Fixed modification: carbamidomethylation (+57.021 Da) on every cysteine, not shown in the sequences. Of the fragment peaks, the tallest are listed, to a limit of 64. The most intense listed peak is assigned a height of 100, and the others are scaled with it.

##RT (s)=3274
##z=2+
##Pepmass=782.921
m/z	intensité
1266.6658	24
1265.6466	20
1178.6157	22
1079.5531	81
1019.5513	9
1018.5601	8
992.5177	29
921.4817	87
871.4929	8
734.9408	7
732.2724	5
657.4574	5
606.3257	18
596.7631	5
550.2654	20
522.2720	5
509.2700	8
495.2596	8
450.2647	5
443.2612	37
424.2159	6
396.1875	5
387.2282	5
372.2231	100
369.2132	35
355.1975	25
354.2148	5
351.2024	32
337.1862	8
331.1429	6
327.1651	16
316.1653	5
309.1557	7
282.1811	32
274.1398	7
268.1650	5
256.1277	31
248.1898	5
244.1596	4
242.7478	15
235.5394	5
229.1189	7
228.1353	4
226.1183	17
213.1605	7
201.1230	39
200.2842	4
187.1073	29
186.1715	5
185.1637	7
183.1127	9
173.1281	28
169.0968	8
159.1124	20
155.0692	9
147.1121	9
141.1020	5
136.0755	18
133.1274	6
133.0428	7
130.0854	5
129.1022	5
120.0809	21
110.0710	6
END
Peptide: ISVSVSAPAFYAPQK (99%)
Mods: none
Calculated mass: 1563.8297 Da
Taxon: Homo sapiens
Precursor neutral mass: 1563.827 Da
Order taken from the database: I1-S2, P8-F10, P13-Q14
Fragment matches:
120.0809	Imm-F
129.1022	y1-18
130.0854	y1-17
136.0755	Imm-Y
141.1020	internal AP-28
147.1121	y1
159.1124	internal SV-28
169.0968	internal AP
173.1281	a2
183.1127	b2-18
187.1073	internal SV
201.1230	b2
226.1183	internal PQ
256.1277	internal SAP
274.1398	internal SVS
282.1811	b3-18
316.1653	internal PAF
327.1651	internal SAPA
354.2148	y3-18
355.1975	y3-17
369.2132	b4-18
372.2231	y3
387.2282	b4
443.2612	y4
550.2654	internal PAFYA
606.3257	y5
921.4817	y8
992.5177	y9
1079.5531	y10
1178.6157	y11
1265.6466	y12

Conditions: The sample was sourced from Homo sapiens. Conditions of this sample: strain: HCA2-hTert; material: primary fibroblasts; genotype: ATG5 knockout; treatment: heavy SILAC labeling (13C6 Arg, 13C6 Lys); time: 4 days of labeling; medium: SILAC MEM with 15% dialyzed FBS; setting: confluent quiescent culture; fraction: 8. Note that fragmentation was by HCD.